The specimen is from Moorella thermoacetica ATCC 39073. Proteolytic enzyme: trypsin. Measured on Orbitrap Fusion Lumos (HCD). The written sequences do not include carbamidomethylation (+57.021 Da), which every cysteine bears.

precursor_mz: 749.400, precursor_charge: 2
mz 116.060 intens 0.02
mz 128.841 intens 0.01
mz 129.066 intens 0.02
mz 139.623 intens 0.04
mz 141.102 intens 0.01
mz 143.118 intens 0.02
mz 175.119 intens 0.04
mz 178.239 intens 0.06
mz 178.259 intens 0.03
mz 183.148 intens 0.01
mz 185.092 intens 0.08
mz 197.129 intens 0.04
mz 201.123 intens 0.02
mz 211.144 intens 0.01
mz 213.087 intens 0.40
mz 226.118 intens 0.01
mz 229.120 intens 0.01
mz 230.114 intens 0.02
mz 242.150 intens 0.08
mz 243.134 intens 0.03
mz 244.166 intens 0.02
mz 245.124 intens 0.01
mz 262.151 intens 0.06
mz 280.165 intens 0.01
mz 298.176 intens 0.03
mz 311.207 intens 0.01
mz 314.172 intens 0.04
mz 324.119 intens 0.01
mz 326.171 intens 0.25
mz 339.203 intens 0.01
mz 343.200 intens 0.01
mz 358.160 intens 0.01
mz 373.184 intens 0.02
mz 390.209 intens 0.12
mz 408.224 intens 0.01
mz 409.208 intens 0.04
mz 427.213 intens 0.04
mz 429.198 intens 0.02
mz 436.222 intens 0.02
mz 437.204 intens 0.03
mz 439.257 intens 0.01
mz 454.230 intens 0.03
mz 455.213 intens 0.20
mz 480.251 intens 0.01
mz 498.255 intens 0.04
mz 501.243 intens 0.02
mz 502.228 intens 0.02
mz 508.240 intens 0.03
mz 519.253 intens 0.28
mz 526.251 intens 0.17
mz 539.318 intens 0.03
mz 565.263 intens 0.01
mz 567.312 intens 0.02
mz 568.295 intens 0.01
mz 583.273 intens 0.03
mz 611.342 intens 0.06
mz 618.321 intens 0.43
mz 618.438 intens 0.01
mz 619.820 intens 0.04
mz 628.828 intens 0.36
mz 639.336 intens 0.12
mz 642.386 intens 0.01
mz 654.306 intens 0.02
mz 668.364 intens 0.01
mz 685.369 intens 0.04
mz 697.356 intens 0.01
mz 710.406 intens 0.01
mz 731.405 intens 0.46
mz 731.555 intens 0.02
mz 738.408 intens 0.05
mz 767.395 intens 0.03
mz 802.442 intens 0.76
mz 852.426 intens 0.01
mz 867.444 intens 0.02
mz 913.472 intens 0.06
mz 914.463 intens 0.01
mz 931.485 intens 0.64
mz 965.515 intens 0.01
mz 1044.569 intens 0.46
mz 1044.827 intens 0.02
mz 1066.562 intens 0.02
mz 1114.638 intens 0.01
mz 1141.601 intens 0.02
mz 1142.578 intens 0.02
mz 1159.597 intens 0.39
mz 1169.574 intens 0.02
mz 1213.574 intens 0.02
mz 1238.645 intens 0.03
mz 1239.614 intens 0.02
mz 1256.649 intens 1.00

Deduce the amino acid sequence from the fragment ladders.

From precursor m/z 749.400 and charge 2+, the neutral mass comes to 1496.785 Da.

In the y series, reading runs from the C-terminus and begins at water plus a proton (19.018):
y1 175.119: +156.101 = R
y2 262.151: +87.032 = S
y3 390.209: +128.058 = Q
y4 519.253: +129.044 = E
y5 618.321: +99.068 = V
y6 731.405: +113.084 = L/I
y7 802.442: +71.037 = A
y8 931.485: +129.043 = E
y9 1044.569: +113.084 = L/I
y10 1159.597: +115.028 = D
y11 1256.649: +97.052 = P
Intact peptide (MH+) less the final y ion: 241.14 = maybe L/I + Q; order not shown

b series (read from the N-terminus; start 1.007, a proton):
b? 129.066: +128.059 = maybe Q, or A + G; order not shown
b? 242.150: +113.084 = L/I
b? 339.203: +97.053 = P
b? 454.230: +115.027 = D
b? 567.312: +113.082 = L/I
b? 767.395: +200.083 = maybe A + E; order not shown

That gives (128.059 Da)LPDLEALVEQSR; these steps do not settle the rest. Any L could be I.

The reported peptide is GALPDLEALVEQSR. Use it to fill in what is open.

GA accounts for the 128.059 gap (calc. 128.059).
Whole peptide: calculated 1496.783 Da, measured 1496.785.

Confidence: 0.99
Assigned peaks: 175.119: y1, 262.151: y2, 390.209: y3, 519.253: y4, 618.321: y5, 731.405: y6, 802.442: y7, 931.485: y8, 1044.569: y9, 1159.597: y10, 1256.649: y11, 628.828: y11²⁺, 685.369: y12²⁺, 129.066: b2, 242.150: b3, 339.203: b4, 454.230: b5, 567.312: b6, 767.395: b8, 245.124: y2-NH3, 373.184: y3-NH3, 501.243: y4-H2O, 502.228: y4-NH3, 913.472: y8-H2O, 914.463: y8-NH3, 1142.578: y10-NH3, 1238.645: y11-H2O, 1239.614: y11-NH3, 619.820: y11-H2O²⁺, 436.222: b5-H2O, 311.207: a4, 539.318: a6, 183.148: internal LP-CO, 185.092: internal PD-CO, 201.123: internal DL-CO, 211.144: internal LP, 213.087: internal PD, 229.120: internal DL, 243.134: internal LE, 314.172: internal LEA, 326.171: internal LPD, 358.160: internal DLE, 429.198: internal DLEA, 439.257: internal LPDL, 455.213: internal PDLE, 526.251: internal PDLEA, 639.336: internal PDLEAL